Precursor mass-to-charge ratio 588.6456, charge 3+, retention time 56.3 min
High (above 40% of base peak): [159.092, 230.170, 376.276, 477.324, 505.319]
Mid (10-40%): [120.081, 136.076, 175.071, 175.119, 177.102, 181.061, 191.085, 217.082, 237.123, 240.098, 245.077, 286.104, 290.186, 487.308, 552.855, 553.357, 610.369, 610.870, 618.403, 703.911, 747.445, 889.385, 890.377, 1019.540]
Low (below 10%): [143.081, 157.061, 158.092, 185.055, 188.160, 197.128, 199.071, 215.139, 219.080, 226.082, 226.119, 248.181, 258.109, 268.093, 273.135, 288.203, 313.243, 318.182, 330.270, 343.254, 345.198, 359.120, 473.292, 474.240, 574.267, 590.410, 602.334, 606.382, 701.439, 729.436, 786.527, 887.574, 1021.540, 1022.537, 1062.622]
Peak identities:
| m/z | ion |
|---|---|
| 159.092 | imm. W |
| 217.082 | a2 |
| 230.170 | intact tag |
| 245.077 | b2 |
| 359.120 | b3 |
| 376.276 | y1 |
| 487.308 | y2-H2O |
| 505.319 | y2 |
| 552.855 | y5²⁺ |
| 553.357 | y5²⁺ 13C |
| 602.334 | internal-DK[TMT6plex]E |
| 610.369 | y6²⁺ |
| 618.403 | y3 |
| 729.436 | y4-H2O |
| 747.445 | y4 |
Proposed peptides: {"DENWDK[TMT6plex]EIEK[TMT6plex]": "99%"}
Elemental formula: C72[13C]8H124N16[15N]2O26; Monoisotopic mass: 1762.9143 Da; Precursor error: +0.4 ppm; Intensity explained: 50%; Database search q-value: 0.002; Organism: Homo sapiens; Order not shown by the fragments: D1-E2

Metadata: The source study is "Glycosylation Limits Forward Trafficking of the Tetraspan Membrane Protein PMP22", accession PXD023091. The sample is from Homo sapiens. Conditions of this sample: strain: HEK293; material: cell lysate; treatment: anti-myc co-immunoprecipitation (PMP22 bait); extract: anti-myc immunoprecipitate; method: TMT 6-plex, MudPIT LC-MS/MS. Enzyme: trypsin. The fragmentation method was HCD.